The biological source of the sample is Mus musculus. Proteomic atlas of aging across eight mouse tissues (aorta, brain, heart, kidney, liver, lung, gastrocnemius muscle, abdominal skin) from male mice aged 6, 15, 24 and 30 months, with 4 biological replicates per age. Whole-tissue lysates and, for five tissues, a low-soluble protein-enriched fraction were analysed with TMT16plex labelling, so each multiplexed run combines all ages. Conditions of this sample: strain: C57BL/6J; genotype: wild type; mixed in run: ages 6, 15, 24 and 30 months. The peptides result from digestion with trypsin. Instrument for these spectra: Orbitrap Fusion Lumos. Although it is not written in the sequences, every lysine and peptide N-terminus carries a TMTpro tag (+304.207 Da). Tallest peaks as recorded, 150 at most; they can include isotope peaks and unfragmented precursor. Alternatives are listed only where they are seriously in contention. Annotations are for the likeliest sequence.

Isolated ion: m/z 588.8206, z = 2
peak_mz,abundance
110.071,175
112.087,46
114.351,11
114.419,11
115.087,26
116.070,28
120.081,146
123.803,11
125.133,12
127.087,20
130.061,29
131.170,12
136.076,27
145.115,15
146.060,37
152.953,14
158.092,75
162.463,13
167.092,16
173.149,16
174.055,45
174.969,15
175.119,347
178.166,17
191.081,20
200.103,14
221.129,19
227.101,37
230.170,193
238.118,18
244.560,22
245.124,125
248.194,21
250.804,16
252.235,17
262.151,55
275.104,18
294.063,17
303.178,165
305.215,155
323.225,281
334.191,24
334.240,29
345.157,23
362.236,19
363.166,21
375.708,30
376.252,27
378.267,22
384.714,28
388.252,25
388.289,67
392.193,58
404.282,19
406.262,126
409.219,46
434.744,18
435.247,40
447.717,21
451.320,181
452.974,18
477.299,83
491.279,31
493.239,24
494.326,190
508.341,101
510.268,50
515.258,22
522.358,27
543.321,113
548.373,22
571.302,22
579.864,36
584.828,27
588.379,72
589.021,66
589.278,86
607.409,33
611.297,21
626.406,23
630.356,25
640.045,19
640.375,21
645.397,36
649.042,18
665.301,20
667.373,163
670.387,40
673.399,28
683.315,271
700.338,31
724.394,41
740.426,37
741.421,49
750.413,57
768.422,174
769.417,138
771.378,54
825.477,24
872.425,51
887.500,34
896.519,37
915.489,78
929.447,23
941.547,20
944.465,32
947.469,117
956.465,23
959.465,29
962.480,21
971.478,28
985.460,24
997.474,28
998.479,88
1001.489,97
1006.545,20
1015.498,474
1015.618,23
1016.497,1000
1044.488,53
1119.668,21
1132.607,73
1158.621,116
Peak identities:
ion	m/z
y1 +R	175.119
y2 +S	262.151
y3 +F	409.219
y4 +T	510.268
y5 +W(kyn)	700.338
y6 +A	771.378
b1 +T	406.262
b2 +A	477.299
b3 +W(kyn)	667.373
b4 +T	768.422
b5 +F	915.489
y1-NH3	158.092
y2-NH3	245.124
y3-NH3	392.193
y4-NH3	493.239
y5-NH3	683.315
b4-H2O	750.413
a1	378.267
a4	740.426
a5	887.500
internal AW(kyn)T-H2O	345.157
internal AW(kyn)T	363.166
Imm-R-NH3	112.087
Imm-F	120.081
cleaved tag	305.215
Suggested sequence: TAW(kyn)TFSR
Confidence in the match: 90%
Other contenders: none close
Theoretical neutral mass: 1175.6260 Da; Mass error: +0.6 ppm; Intensity explained: 29%; Cleavages seen: 6 of 6; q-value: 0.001; From protein: Lactoylglutathione lyase (Glo1, Q9CPU0); Order taken from the database: none